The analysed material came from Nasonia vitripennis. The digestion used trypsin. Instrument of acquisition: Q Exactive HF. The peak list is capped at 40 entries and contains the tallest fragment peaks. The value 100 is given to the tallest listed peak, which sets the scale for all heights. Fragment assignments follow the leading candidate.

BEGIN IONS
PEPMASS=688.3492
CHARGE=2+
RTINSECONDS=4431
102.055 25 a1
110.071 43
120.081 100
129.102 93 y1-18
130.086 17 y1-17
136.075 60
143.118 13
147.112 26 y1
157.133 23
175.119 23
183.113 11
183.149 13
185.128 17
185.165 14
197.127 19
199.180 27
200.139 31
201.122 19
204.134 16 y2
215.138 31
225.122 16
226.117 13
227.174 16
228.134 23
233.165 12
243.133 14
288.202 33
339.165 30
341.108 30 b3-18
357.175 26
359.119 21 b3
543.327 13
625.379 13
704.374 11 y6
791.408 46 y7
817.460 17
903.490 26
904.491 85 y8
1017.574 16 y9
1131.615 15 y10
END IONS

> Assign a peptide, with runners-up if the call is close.
EDNLLSC[+57.0215]INLGK
Match probability: 99%
Runners-up: n/a

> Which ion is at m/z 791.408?
That peak, m/z 791.408, is y7: the last 7 residues (SCINLGK), charge 1+.

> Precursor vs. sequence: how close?
Theory gives m/z 688.3479; the error is then +1.8 ppm.

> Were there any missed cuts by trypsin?
None were missed.